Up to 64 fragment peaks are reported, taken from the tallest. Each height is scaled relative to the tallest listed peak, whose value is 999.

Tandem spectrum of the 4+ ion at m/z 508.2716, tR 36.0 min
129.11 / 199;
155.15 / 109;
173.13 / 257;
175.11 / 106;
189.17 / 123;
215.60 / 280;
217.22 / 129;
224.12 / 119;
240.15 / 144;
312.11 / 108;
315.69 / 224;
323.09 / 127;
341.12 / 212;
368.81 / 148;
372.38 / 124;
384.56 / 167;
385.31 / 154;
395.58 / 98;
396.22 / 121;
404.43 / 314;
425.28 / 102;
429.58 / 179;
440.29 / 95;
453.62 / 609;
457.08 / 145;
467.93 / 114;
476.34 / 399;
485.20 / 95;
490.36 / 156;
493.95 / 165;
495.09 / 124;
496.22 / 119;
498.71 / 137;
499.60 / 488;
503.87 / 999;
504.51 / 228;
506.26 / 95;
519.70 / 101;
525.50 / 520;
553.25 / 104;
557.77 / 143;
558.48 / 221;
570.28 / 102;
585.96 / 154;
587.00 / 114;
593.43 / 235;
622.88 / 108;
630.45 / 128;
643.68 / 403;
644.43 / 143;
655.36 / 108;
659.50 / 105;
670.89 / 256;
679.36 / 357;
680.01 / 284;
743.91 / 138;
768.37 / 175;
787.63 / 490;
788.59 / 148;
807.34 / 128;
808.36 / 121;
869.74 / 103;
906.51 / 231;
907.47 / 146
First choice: QQTVSEATAQKIDAEVRR - secure, 99%
Modifications: none; Molecular formula: C83H144N28O31; Protein match: ATP-dependent zinc metalloprotease FtsH (ftsH, A0A1S1P8X0); Protein positions: 538-555; Organism: Methylorubrum extorquens
Labelled peaks:
129.11 / 199 [unassigned];
155.15 / 109 [unassigned];
173.13 / 257 [unassigned];
175.11 / 106 [y1];
189.17 / 123 [unassigned];
215.60 / 280 [unassigned];
217.22 / 129 [unassigned];
224.12 / 119 [unassigned];
240.15 / 144 [unassigned];
312.11 / 108 [unassigned];
315.69 / 224 [unassigned];
323.09 / 127 [unassigned];
341.12 / 212 [b3-NH3];
368.81 / 148 [unassigned];
372.38 / 124 [unassigned];
384.56 / 167 [unassigned];
385.31 / 154 [unassigned];
395.58 / 98 [unassigned];
396.22 / 121 [unassigned];
404.43 / 314 [unassigned];
425.28 / 102 [unassigned];
429.58 / 179 [unassigned];
440.29 / 95 [unassigned];
453.62 / 609 [y12^3];
457.08 / 145 [unassigned];
467.93 / 114 [unassigned];
476.34 / 399 [unassigned];
485.20 / 95 [unassigned];
490.36 / 156 [unassigned];
493.95 / 165 [y8^2];
495.09 / 124 [unassigned];
496.22 / 119 [unassigned];
498.71 / 137 [unassigned];
499.60 / 488 [unassigned];
503.87 / 999 [precursor-H2O^4];
504.51 / 228 [unassigned];
506.26 / 95 [unassigned];
519.70 / 101 [unassigned];
525.50 / 520 [y14^3];
553.25 / 104 [unassigned];
557.77 / 143 [y9^2];
558.48 / 221 [unassigned];
570.28 / 102 [unassigned];
585.96 / 154 [unassigned];
587.00 / 114 [unassigned];
593.43 / 235 [y10^2];
622.88 / 108 [unassigned];
630.45 / 128 [y5];
643.68 / 403 [b12^2 or y11^2];
644.43 / 143 [unassigned];
655.36 / 108 [b6-H2O];
659.50 / 105 [unassigned];
670.89 / 256 [unassigned];
679.36 / 357 [y12^2];
680.01 / 284 [unassigned];
743.91 / 138 [y13^2];
768.37 / 175 [unassigned];
787.63 / 490 [y14^2];
788.59 / 148 [unassigned];
807.34 / 128 [unassigned];
808.36 / 121 [unassigned];
869.74 / 103 [unassigned];
906.51 / 231 [unassigned];
907.47 / 146 [unassigned]

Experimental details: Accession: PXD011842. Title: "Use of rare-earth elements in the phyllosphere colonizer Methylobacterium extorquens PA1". Sample: Methylorubrum extorquens PA1. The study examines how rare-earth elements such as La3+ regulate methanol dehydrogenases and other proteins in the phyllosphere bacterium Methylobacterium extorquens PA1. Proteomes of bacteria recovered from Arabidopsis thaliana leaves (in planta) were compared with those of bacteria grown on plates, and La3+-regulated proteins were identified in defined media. Conditions of this sample: strain: PA1; material: bacterial cells; setting: in planta (Arabidopsis thaliana phyllosphere). Digestion enzyme: trypsin. Spectra from Orbitrap Fusion, fragmentation method HCD. Fragments were measured at unit resolution, so match them within 0.5 m/z.